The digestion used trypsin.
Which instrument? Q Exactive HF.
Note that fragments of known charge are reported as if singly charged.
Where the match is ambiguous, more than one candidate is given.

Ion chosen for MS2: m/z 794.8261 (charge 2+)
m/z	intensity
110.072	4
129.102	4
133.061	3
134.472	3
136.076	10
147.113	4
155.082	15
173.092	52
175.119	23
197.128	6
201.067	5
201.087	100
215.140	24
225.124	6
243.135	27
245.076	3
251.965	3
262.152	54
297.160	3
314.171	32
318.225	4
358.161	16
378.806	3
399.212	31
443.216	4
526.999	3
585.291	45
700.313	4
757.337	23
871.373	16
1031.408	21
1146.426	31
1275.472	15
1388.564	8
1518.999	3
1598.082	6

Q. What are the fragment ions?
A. 175.119 y1, 262.152 y2, 399.212 y3, 585.291 y4, 700.313 y5, 757.337 y6, 871.373 y7, 1031.408 y8, 1146.426 y9, 1275.472 y10, 1388.564 y11, 201.087 b2, 314.171 b3, 443.216 b4, 173.092 a2, 215.140 EL-CO internal, 225.124 EL-H2O internal, 243.135 EL internal, 245.076 ED internal, 358.161 LED internal, 110.072 immonium H

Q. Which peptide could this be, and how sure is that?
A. AELEDC[+57.0215]NGDWHSR, confident, 99%

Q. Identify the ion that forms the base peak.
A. That peak, m/z 201.087, is b2: the first 2 residues (AE), charge 1+.